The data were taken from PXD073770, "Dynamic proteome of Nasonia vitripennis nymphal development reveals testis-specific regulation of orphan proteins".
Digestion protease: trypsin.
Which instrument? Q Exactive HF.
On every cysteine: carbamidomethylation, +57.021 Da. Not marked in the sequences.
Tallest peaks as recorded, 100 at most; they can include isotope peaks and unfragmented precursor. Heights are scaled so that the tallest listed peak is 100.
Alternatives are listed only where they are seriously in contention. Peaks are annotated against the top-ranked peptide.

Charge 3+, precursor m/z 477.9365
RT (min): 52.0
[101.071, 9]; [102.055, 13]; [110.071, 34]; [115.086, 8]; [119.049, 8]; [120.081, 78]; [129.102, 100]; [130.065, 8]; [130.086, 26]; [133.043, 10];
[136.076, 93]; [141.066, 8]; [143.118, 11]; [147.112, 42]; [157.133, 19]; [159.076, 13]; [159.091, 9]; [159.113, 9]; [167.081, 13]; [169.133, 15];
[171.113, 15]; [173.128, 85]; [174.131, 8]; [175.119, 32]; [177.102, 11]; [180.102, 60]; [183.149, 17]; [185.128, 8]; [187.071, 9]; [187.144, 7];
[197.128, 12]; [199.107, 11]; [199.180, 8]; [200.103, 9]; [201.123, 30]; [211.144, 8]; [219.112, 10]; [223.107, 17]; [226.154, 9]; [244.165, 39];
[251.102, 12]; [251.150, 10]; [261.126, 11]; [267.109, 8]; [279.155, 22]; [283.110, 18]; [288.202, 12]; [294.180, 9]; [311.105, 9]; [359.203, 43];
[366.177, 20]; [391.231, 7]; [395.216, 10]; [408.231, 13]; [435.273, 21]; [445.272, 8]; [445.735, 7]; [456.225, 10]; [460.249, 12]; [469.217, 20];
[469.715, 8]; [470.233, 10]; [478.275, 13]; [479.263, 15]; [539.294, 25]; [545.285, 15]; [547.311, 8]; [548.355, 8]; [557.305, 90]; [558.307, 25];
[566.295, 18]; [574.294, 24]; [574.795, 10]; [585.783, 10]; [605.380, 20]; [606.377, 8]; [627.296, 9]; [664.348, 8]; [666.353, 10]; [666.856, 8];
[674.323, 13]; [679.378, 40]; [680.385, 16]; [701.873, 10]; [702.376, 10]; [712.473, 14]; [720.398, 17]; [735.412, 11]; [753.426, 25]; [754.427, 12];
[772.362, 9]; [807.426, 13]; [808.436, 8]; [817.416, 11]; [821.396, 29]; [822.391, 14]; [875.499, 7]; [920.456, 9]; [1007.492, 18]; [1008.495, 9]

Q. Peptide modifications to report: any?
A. No, there is none to report.

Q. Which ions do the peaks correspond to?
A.
m/z 175.119: y1
m/z 359.203: y3
m/z 460.249: y4
m/z 557.305: y5
m/z 279.155: y5++
m/z 753.426: y7
m/z 201.123: b2
m/z 566.295: b5
m/z 679.378: b6
m/z 875.499: b8
m/z 539.294: y5-H2O
m/z 735.412: y7-H2O
m/z 173.128: a2
m/z 366.177: internal VEH
m/z 479.263: internal LVEH
m/z 102.055: E immonium
m/z 110.071: H immonium
m/z 174.131: a2 M+1
m/z 558.307: y5 M+1
m/z 680.385: b6 M+1
m/z 754.427: y7 M+1

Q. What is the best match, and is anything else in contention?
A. SLVEHLPVPTPSR (prob. 99%)
Likely co-fragmented peptide: IM(+15.99)YSVFEHNFK/3 at m/z 477.56, with y1 147.112, b2 261.126, y2 294.180, y4 545.285, y5 674.323, y6 821.396, y8 1007.492